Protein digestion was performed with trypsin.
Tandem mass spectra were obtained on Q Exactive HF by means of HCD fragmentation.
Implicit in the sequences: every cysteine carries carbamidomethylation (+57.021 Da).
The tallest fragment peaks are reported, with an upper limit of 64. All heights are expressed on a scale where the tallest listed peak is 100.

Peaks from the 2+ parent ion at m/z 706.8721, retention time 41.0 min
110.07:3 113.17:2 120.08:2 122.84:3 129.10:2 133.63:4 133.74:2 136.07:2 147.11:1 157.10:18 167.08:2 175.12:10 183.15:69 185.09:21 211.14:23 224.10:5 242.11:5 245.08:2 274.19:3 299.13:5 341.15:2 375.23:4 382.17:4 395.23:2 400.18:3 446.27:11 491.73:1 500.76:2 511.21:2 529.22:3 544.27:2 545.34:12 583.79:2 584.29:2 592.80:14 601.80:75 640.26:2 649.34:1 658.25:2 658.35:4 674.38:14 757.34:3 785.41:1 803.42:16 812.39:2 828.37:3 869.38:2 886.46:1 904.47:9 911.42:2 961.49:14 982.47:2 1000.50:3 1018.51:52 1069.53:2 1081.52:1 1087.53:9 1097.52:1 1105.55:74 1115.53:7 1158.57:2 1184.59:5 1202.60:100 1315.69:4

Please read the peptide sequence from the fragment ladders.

Taking the precursor at m/z 706.8721 with its charge of 2+, we get a neutral mass of 1411.730 Da.

The y series is read from the C-terminus and starts from water plus a proton (19.018):
y1 175.12: +156.10 = R
y2 274.19: +99.07 = V
y3 375.23: +101.04 = T
y4 446.27: +71.04 = A
y5 545.34: +99.07 = V
y6 674.38: +129.04 = E
y7 803.42: +129.04 = E
y8 904.47: +101.05 = T
y9 961.49: +57.02 = G
y10 1018.51: +57.02 = G
y11 1105.55: +87.04 = S
y12 1202.60: +97.05 = P
y13 1315.69: +113.09 = L/I
Step from the final y ion to the whole peptide (MH+): 97.05 = P

From a start of one proton (1.007), the b ions read from the N-terminal end:
b2 211.14: +210.13 = a gap, perhaps L/I + P
b4 395.23: +184.09 = a gap, perhaps P + S

Peptide matched to the spectrum: PLPSGGTEEVATVR, computed mass 1411.731 Da. The masses do not tell L from I, so that choice is not read from the ladders.

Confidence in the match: secure, 99%
Fragment annotation: 175.12 y1 | 274.19 y2 | 375.23 y3 | 446.27 y4 | 545.34 y5 | 674.38 y6 | 803.42 y7 | 904.47 y8 | 961.49 y9 | 1018.51 y10 | 1105.55 y11 | 1202.60 y12 | 601.80 y12^2 | 1315.69 y13 | 658.35 y13^2 | 211.14 b2 | 395.23 b4 | 785.41 y7-18 | 886.46 y8-18 | 1000.50 y10-18 | 500.76 y10-18^2 | 1087.53 y11-18 | 544.27 y11-18^2 | 1184.59 y12-18 | 592.80 y12-18^2 | 649.34 y13-18^2 | 183.15 a2 | 157.10 PS-28 internal | 167.08 PS-18 internal | 185.09 PS internal | 224.10 PSG-18 internal | 242.11 PSG internal | 299.13 PSGG internal | 400.18 PSGGT internal | 529.22 PSGGTE internal